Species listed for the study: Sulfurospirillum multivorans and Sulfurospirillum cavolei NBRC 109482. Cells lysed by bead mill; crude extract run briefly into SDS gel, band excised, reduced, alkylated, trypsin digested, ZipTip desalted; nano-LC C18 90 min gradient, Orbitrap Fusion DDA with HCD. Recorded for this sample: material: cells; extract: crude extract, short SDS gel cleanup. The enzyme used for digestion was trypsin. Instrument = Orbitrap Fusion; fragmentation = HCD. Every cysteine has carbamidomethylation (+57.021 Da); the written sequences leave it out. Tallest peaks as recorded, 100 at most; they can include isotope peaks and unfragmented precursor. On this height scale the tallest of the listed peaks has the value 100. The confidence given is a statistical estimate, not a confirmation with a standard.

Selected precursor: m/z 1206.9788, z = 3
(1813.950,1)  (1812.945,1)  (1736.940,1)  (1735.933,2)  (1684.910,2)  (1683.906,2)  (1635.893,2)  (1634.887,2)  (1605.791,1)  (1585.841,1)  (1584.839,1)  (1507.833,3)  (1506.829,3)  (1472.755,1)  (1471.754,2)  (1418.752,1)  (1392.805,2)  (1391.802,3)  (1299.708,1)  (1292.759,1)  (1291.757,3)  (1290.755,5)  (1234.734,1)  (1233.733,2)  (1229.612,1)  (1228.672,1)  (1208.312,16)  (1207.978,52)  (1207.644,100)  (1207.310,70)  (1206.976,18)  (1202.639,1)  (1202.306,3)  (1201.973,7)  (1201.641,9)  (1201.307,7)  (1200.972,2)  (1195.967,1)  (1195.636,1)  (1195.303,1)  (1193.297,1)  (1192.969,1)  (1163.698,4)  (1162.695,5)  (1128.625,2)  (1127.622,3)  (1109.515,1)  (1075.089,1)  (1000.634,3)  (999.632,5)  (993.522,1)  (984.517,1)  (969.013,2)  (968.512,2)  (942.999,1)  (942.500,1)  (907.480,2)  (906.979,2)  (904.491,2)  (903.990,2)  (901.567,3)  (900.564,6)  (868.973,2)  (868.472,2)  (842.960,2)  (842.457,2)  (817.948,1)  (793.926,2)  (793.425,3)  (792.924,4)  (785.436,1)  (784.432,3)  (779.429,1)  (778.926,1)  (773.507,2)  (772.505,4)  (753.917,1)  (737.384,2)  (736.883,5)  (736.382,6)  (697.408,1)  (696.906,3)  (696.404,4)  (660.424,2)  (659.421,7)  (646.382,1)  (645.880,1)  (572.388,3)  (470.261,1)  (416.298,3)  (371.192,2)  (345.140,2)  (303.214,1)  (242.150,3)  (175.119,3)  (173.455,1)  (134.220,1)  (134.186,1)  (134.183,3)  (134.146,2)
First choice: LQEVTGRPFVTAGDLVEATQDTGAYVQISGVLKR
Certainty: 99%
Next best: none found
Precursor error: +2.6 ppm | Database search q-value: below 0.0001 | Measured neutral mass: 3617.915 Da | Residues the ladder does not order: L1-Q2, T5-R7, P8-V10, G13-D14, G30-V31
Peak assignments:
- 175.119: y1
- 242.150: b2
- 303.214: y2
- 345.140: int(TQD)
- 371.192: b3
- 416.298: y3
- 470.261: b4
- 572.388: y5
- 645.880: y12(2+)
- 646.382: y12(2+) iso1
- 659.421: y6
- 660.424: y6 iso1
- 696.404: y13(2+)
- 696.906: y13(2+) iso1
- 697.408: y13(2+) iso2
- 736.382: b14(2+)
- 736.883: b14(2+) iso1
- 737.384: b14(2+) iso2
- 753.917: y14(2+)
- 772.505: y7
- 773.507: y7 iso1
- 784.432: b7
- 785.436: b7 iso1
- 792.924: b15(2+)
- 793.425: b15(2+) iso1
- 793.926: b15(2+) iso2
- 817.948: y15(2+)
- 842.457: b16(2+)
- 842.960: b16(2+) iso1
- 868.472: y16(2+)
- 868.973: y16(2+) iso1
- 900.564: y8
- 901.567: y8 iso1
- 903.990: y17(2+)
- 904.491: y17(2+) iso1
- 906.979: b17(2+)
- 907.480: b17(2+) iso1
- 942.500: b18(2+)
- 942.999: b18(2+) iso1
- 968.512: y18(2+)
- 969.013: y18(2+) iso1
- 984.517: b19-17(2+)
- 999.632: y9
- 1000.634: y9 iso1
- 1127.622: b10
- 1128.625: b10 iso1
- 1162.695: y10
- 1163.698: y10 iso1
- 1200.972: parent-18(3+)
- 1201.307: parent-17(3+)
- 1201.641: parent-17(3+) iso1
- 1201.973: parent-17(3+) iso2
- 1202.306: parent-17(3+) iso3
- 1206.976: parent(3+)
- 1207.310: parent(3+) iso1
- 1207.644: parent(3+) iso2
- 1207.978: parent(3+) iso3
- 1228.672: b11
- 1233.733: y11
- 1234.734: y11 iso1
- 1290.755: y12
- 1291.757: y12 iso1
- 1292.759: y12 iso2
- 1299.708: b12
- 1391.802: y13
- 1392.805: y13 iso1
- 1471.754: b14
- 1472.755: b14 iso1
- 1506.829: y14
- 1507.833: y14 iso1
- 1584.839: b15
- 1585.841: b15 iso1
- 1634.887: y15
- 1635.893: y15 iso1
- 1683.906: b16
- 1684.910: b16 iso1
- 1735.933: y16
- 1736.940: y16 iso1
- 1812.945: b17
- 1813.950: b17 iso1